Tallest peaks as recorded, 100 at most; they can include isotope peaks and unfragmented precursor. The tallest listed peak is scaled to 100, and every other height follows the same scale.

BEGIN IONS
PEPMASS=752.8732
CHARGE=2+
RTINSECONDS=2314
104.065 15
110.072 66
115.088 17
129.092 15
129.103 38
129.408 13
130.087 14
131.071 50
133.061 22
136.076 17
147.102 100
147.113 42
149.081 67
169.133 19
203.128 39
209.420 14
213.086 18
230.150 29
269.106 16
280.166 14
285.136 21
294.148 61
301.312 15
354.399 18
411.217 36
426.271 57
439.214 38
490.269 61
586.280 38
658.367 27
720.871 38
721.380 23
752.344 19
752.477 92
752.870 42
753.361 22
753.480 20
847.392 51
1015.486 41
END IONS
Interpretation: IGMHFFNPAPVM[Oxidation]K
Confidence in the match: 0.99
Modified residues: oxidation on M12; Elemental formula: C70H105N17O16S2; Calculated mass: 1503.7367 Da; Error: -3.2 ppm; Matched intensity: 45%; Bonds covered: 6 of 12; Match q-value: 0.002
Peak labels: imm H at 110.072; y2 at 294.148; y4 at 490.269; y4-64 at 426.271; b7 at 847.392; y1 at 147.113; b9 at 1015.486; y1-18 at 129.103; b5 at 586.280; b4 at 439.214; a4 at 411.217; y2-64 at 230.150; y6 at 658.367; y1-17 at 130.087

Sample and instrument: Cleavage enzyme: trypsin. The instrument was Q Exactive HF, and the fragmentation method was HCD.